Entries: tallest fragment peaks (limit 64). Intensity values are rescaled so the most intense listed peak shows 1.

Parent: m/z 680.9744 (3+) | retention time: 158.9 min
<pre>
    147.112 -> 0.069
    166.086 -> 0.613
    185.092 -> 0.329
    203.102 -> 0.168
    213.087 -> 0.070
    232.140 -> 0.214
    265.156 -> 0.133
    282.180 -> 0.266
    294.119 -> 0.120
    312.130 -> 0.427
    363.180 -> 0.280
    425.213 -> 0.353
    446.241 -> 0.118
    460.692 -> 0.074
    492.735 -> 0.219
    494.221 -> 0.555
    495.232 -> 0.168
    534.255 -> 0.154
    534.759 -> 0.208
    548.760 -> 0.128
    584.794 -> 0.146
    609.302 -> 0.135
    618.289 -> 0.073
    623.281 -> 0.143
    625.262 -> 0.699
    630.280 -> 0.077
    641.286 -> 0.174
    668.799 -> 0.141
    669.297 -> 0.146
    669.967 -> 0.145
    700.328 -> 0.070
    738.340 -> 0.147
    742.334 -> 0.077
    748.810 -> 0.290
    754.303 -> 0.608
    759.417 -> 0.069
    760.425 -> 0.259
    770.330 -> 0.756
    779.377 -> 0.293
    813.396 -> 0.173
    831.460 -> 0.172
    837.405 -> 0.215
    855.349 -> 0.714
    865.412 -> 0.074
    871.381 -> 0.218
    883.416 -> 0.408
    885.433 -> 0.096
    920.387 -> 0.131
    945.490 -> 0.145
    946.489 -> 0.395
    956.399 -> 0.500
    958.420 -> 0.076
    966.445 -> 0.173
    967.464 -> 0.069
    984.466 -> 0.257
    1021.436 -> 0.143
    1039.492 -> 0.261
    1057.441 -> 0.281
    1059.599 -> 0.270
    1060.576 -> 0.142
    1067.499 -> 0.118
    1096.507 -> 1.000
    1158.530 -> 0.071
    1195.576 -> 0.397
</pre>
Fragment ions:
m/z 232.140: y2
m/z 363.180: y3
m/z 494.221: y4
m/z 625.262: y5
m/z 754.303: y6
m/z 855.349: y7
m/z 956.399: y8
m/z 1057.441: y9
m/z 312.130: b3
m/z 425.213: b4
m/z 641.286: b6
m/z 770.330: b7
m/z 883.416: b8
m/z 984.466: b9
m/z 492.735: b9 2+
m/z 294.119: b3-H2O
m/z 623.281: b6-H2O
m/z 865.412: b8-H2O
m/z 966.445: b9-H2O
m/z 1067.499: b10-H2O
m/z 534.255: b10-H2O 2+
m/z 742.334: a7
m/z 185.092: internal-TT-H2O
m/z 203.102: internal-TT
Hits:
#1 SSHISEELTTTTEMMMGR 99%
Mods: none; Chemical formula: C81H137N23O32S3; Theoretical neutral mass: 2039.8962 Da; Precursor mass error: +2.5 ppm; Bond coverage: 13 of 17; From protein: Beta-parvin (PARVB, Q9HBI1); Observed mass: 2039.901 Da; Order not fixed by the main ion series: S1-H3, S5-E6, G17-R18

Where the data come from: Sample from Homo sapiens. Conditions of this sample: material: peripheral blood mononuclear cell nuclear extract; treatment: none (nuclear proteome); extract: nuclear extract, FASP digest; method: label-free, SAX fractionation; fraction: SAX pH 5. Precursor fragmentation: HCD.